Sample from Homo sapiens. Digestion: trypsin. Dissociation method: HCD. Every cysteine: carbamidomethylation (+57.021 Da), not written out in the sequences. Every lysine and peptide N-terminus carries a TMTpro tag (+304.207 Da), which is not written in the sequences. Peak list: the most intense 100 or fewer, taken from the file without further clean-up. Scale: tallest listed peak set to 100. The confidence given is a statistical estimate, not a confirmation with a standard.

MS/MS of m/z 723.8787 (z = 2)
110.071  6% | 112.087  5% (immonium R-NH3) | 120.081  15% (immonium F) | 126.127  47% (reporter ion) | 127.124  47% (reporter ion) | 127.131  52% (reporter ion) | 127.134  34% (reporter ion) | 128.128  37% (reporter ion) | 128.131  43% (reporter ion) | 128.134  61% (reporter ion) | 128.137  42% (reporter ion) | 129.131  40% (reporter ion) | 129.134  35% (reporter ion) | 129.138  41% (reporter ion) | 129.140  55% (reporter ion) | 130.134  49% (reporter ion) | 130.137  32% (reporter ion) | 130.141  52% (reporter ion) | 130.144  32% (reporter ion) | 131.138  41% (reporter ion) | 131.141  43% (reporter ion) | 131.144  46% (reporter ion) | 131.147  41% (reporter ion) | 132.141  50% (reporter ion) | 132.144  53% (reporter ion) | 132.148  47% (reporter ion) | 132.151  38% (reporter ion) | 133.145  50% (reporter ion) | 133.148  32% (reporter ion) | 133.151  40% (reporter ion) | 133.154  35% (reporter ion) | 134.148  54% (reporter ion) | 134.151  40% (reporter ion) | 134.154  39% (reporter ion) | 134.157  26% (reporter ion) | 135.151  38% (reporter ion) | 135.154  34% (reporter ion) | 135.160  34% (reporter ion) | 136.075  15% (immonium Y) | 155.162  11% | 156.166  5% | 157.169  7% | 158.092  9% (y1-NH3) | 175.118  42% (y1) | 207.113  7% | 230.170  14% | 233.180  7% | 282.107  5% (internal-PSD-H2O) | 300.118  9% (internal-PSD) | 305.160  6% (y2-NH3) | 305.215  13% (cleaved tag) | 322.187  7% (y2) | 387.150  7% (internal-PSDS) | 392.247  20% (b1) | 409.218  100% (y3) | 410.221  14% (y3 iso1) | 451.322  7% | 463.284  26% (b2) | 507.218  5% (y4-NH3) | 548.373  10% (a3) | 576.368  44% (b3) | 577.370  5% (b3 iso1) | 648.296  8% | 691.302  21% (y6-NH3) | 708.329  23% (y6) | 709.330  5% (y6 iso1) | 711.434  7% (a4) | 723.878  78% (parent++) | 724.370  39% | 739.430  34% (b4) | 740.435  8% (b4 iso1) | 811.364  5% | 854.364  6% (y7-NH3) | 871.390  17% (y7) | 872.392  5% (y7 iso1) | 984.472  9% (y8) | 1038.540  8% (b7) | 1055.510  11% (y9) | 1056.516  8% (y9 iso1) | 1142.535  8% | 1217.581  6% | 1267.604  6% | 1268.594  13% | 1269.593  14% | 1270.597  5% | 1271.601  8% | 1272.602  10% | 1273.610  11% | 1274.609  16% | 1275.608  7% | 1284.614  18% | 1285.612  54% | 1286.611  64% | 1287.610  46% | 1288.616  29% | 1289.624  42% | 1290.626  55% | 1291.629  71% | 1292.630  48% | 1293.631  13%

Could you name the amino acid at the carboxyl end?
Arginine, R.

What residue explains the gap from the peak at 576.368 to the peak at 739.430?
A gap of 163.062 fits tyrosine (Y), residue mass 163.063.

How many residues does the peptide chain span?
Peptide length = 10 residues.

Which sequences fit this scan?
SAIYPSDSFR, very strong

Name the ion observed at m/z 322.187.
m/z: 322.187 | Ion: y2 | Description: the last 2 residues (FR), charge 1+

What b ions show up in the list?
b1, b2, b3, b4 and b7.

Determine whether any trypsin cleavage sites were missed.
Missed cleavages: none.

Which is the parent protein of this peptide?
Rho guanine nucleotide exchange factor 2 (ARHGEF2, Q92974), residues 122 to 131.